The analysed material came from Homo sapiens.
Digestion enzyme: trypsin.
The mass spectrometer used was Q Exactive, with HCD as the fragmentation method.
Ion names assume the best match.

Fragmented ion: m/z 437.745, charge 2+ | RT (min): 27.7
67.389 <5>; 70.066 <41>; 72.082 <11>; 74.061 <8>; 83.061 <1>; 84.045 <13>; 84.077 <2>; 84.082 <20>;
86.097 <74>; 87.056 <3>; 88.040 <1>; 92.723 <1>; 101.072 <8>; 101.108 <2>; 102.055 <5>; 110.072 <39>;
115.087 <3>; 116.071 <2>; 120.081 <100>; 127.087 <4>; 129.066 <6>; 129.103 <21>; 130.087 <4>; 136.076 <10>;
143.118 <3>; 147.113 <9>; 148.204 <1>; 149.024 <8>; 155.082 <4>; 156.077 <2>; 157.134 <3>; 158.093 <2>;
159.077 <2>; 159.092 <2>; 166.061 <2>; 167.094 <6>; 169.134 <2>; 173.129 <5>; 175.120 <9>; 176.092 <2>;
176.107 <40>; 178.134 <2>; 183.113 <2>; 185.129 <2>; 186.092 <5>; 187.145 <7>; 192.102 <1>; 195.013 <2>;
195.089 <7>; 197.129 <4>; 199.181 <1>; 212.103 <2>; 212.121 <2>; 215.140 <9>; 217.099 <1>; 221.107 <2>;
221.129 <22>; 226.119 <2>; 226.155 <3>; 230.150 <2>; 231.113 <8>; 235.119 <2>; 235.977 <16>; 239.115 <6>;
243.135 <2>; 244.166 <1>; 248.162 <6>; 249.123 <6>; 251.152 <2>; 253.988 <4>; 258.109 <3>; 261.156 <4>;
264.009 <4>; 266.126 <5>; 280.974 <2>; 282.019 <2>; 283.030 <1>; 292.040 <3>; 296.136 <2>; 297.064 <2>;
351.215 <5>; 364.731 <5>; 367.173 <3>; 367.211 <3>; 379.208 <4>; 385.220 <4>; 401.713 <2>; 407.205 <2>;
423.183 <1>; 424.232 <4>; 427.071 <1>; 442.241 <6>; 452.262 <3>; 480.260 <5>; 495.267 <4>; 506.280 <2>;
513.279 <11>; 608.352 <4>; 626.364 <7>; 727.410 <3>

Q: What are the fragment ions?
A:
147.113 → y1 +K
248.162 → y2 +T
385.220 → y3 +H
442.241 → y4 +G
513.279 → y5 +A
626.364 → y6 +L
727.410 → y7 +T
249.123 → b2 +FT
129.103 → y1-H2O
130.087 → y1-NH3
230.150 → y2-H2O
367.211 → y3-H2O
424.232 → y4-H2O
495.267 → y5-H2O
608.352 → y6-H2O
231.113 → b2-H2O
221.129 → a2
101.072 → AG-CO internal
129.066 → AG internal
157.134 → LA-CO internal
167.094 → GH-CO internal
185.129 → LA internal
187.145 → TL-CO internal
195.089 → GH internal
197.129 → TL-H2O internal
215.140 → TL internal
239.115 → HT internal
266.126 → AGH internal
296.136 → GHT internal
367.173 → AGHT internal
379.208 → LAGH internal
74.061 → immonium T
84.082 → immonium K-NH3
86.097 → immonium L/I
101.108 → immonium K
110.072 → immonium H
120.081 → immonium F

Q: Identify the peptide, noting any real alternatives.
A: {"FTLAGHTK": "confident, 99%"}

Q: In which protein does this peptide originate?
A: WD repeat-containing protein 5 (WDR5, P61964), residues 39 to 46.

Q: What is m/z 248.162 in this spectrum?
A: Assignment for m/z 248.162: y2, i.e. the last 2 residues (TK), charge 1+.

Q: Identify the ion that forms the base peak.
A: That's immonium F at m/z 120.081, in other words the immonium ion of phenylalanine.

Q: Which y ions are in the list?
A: y1, y2, y3, y4, y5, y6 and y7.